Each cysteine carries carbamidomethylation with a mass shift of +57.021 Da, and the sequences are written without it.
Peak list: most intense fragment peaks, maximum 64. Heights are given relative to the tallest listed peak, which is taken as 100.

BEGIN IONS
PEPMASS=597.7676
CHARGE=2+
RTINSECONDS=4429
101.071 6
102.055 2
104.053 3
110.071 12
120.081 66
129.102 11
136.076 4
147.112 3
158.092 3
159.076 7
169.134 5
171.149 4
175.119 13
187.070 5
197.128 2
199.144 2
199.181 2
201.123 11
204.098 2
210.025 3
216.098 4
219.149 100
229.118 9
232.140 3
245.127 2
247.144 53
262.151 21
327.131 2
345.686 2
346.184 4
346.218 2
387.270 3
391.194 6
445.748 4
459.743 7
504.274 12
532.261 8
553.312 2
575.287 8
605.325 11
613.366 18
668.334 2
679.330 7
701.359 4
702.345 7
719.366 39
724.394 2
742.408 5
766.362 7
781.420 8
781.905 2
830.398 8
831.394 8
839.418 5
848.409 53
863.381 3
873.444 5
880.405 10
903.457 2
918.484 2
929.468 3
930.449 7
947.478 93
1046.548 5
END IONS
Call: DAQNSFWNGR
Probability correct: 99%
Other contenders: none
Elemental formula: C51H71N17O17 | Precursor mass error: -0.6 ppm | Bond coverage: 8 of 9 | From protein: GH16 domain-containing protein (DPMN_179832, A0A9D4EGX7) | Location: 307-316 | Order not shown by the fragments: D1-A2
Peak assignments: 101.071 [imm. Q], 120.081 [imm. F], 158.092 [y1-NH3], 159.076 [a2], 175.119 [y1], 187.070 [b2], 232.140 [y2], 346.184 [y3], 532.261 [y4], 679.330 [y5], 766.362 [y6], 863.381 [y7-NH3], 880.405 [y7]
Looks chimeric with: FVVENTLESR (2+), giving 247.144 [b2], 262.151 [y2], 391.194 [y3], 504.274 [y4], 605.325 [y5], 719.366 [y6], 848.409 [y7], 947.478 [y8], 1046.548 [y9]

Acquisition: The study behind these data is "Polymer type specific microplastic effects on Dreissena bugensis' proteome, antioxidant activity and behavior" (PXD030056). Sample: Dreissena rostriformis bugensis. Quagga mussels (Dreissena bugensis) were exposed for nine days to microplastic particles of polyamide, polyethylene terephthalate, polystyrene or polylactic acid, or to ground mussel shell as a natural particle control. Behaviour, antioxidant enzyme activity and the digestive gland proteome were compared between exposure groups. Digestive gland lysed in urea/thiourea/CHAPS buffer, sonicated, reduced, alkylated and trypsin-digested in solution; nano-LC on PepMap C18 (50 cm) with 170 min gradient; Q Exactive HF-X data-dependent acquisition, top 15. Experimental condition: material: digestive gland. Digestion was done with trypsin. Instrument for these spectra: Q Exactive HF-X.